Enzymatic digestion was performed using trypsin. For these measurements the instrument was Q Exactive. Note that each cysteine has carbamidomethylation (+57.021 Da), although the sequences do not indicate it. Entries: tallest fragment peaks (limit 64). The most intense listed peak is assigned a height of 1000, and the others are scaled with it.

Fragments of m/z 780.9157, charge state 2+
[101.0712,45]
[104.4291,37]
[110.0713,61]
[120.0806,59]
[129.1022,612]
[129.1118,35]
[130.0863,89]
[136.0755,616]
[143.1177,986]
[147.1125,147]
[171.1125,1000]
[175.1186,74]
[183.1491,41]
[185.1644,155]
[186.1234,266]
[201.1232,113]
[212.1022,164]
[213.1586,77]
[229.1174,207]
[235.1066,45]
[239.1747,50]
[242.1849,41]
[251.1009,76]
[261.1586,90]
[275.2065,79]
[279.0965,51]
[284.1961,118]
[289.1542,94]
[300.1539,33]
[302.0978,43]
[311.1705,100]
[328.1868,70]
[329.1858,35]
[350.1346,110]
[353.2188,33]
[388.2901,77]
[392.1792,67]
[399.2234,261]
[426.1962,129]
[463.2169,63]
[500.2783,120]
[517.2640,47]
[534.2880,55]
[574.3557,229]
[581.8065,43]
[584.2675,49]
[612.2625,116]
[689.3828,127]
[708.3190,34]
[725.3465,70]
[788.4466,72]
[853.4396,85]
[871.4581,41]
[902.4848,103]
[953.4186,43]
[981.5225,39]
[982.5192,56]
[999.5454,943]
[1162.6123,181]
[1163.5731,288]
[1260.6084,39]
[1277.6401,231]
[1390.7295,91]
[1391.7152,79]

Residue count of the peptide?
Residues: 14.

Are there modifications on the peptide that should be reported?
Modifications to report: none.

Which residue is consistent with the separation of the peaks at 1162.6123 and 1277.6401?
Peak-to-peak difference 115.0278; matches aspartate (D), residue mass 115.0269.

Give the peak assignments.
147.1125 -> y1; 275.2065 -> y2; 388.2901 -> y3; 574.3557 -> y5; 689.3828 -> y6; 788.4466 -> y7; 902.4848 -> y8; 999.5454 -> y9; 500.2783 -> y9^2+; 1162.6123 -> y10; 581.8065 -> y10^2+; 1277.6401 -> y11; 1390.7295 -> y12; 171.1125 -> b2; 284.1961 -> b3; 399.2234 -> b4; 129.1022 -> y1-H2O; 130.0863 -> y1-NH3; 981.5225 -> y9-H2O; 982.5192 -> y9-NH3; 1260.6084 -> y11-NH3; 143.1177 -> a2; 185.1644 -> int VL-CO; 201.1232 -> int LD-CO; 212.1022 -> int PN; 213.1586 -> int VL; 229.1174 -> int LD; 242.1849 -> int LK; 251.1009 -> int DY-CO; 279.0965 -> int DY; 300.1539 -> int GEL; 302.0978 -> int DGE; 311.1705 -> int PNV; 328.1868 -> int VLD; 392.1792 -> int LDY; 426.1962 -> int PNVD; 612.2625 -> int PNVDGE; 136.0755 -> Y immonium

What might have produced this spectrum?
AVLDYPNVDGELKK
Confidence: firm, 99%

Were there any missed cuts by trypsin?
1 skipped, after K13.

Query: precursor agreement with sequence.
The theoretical value, m/z 780.9170, yields a relative error of -1.7 ppm.

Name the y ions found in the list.
y1, y2, y3, y5, y6, y7, y8, y9, y10, y11 and y12.

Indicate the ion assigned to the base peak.
Peak m/z 171.1125 -> b2: the first 2 residues (AV), charge 1+.